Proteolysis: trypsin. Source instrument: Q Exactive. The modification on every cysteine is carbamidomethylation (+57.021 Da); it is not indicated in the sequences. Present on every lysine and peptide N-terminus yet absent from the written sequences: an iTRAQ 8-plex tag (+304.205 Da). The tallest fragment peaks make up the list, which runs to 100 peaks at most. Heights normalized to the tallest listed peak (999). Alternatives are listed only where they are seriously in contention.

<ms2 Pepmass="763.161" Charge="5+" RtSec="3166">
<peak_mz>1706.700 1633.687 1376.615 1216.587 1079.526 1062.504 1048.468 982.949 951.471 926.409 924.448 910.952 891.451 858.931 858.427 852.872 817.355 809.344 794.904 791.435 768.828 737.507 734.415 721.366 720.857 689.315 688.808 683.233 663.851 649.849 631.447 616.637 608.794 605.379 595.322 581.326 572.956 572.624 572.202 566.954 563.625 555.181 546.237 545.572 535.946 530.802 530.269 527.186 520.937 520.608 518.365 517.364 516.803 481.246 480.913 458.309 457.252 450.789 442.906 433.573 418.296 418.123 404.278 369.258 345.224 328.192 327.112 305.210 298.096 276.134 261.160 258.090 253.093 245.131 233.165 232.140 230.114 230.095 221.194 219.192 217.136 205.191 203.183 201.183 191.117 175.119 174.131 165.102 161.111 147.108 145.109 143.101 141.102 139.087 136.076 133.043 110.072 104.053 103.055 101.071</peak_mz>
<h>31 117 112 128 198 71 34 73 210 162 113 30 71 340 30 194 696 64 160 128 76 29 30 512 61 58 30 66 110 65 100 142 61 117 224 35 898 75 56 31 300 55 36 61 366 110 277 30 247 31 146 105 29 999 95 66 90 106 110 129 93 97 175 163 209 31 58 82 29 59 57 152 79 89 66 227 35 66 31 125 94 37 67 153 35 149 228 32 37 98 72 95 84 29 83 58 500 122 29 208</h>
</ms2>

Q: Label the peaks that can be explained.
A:
| m/z | ion |
|---|---|
| 101.071 | Imm-Q |
| 104.053 | Imm-M |
| 110.072 | Imm-H |
| 133.043 | Imm-C(cam) |
| 136.076 | Imm-Y |
| 175.119 | y1 |
| 217.136 | internal-ML-CO |
| 230.095 | internal-PC-CO |
| 232.140 | y2 |
| 233.165 | internal-LF-CO |
| 245.131 | internal-ML |
| 253.093 | internal-HD |
| 258.090 | internal-PC |
| 261.160 | internal-LF |
| 276.134 | internal-FQ |
| 298.096 | internal-CH |
| 305.210 | tag ion |
| 328.192 | y3-NH3 |
| 345.224 | y3 |
| 369.258 | b1²⁺ |
| 418.123 | internal-PCC |
| 442.906 | b5³⁺ |
| 450.789 | b2²⁺ |
| 458.309 | y4 |
| 481.246 | b6³⁺ |
| 530.269 | b7³⁺ |
| 530.802 | b3²⁺ |
| 555.181 | internal-PCCH |
| 572.956 | b8³⁺ |
| 595.322 | b4²⁺ |
| 605.379 | y5 |
| 608.794 | y10²⁺ |
| 616.637 | b9³⁺ |
| 663.851 | b5²⁺ |
| 683.233 | internal-PCCHQ |
| 688.808 | y11²⁺ |
| 721.366 | b6²⁺ |
| 734.415 | y6 |
| 737.507 | b1 |
| 768.828 | y12²⁺ |
| 791.435 | y7 |
| 794.904 | b7²⁺ |
| 817.355 | y13²⁺ |
| 852.872 | y14²⁺ |
| 858.931 | b8²⁺ |
| 924.448 | b9²⁺ |
| 926.409 | y15²⁺ |
| 951.471 | y8 |
| 982.949 | y16²⁺ |
| 1048.468 | y17²⁺ |
| 1062.504 | y9-NH3 |
| 1079.526 | y9 |
| 1216.587 | y10 |
| 1376.615 | y11 |
| 1633.687 | y13 |

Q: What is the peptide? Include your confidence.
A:
1. KYCEHDFQMLFAPCCHQCGEFIIGR	confident, 99%